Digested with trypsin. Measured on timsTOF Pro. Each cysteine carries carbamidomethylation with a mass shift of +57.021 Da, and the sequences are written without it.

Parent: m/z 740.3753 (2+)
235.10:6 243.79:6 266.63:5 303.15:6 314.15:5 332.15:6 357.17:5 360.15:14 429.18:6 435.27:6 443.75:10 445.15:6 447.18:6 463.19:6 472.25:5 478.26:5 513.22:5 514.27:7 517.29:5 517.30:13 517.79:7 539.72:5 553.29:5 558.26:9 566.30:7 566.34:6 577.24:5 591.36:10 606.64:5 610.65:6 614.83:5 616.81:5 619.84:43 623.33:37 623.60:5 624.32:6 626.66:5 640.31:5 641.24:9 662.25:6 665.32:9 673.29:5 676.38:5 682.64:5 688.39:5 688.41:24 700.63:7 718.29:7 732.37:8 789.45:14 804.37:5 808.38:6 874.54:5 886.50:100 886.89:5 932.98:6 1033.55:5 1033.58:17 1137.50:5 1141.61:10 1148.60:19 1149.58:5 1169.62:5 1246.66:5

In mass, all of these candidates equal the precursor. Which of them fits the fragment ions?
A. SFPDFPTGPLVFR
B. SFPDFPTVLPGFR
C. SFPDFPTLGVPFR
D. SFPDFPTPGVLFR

Final answer: D, SFPDFPTPGVLFR. Matched b and y ions: 9 for A, 9 for B, 9 for C and 11 for D.

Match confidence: 0.99
Fragment annotation:
235.10,b2
314.15,b3-18
332.15,b3
360.15,internal-FPD
429.18,b4-18
435.27,y3
443.75,y8^2
447.18,b4
517.30,y9^2
566.30,y10-17^2
591.36,y5
614.83,y11-17^2
623.33,y11^2
673.29,b6-18
688.41,y6
789.45,y7
886.50,y8
1033.58,y9
1148.60,y10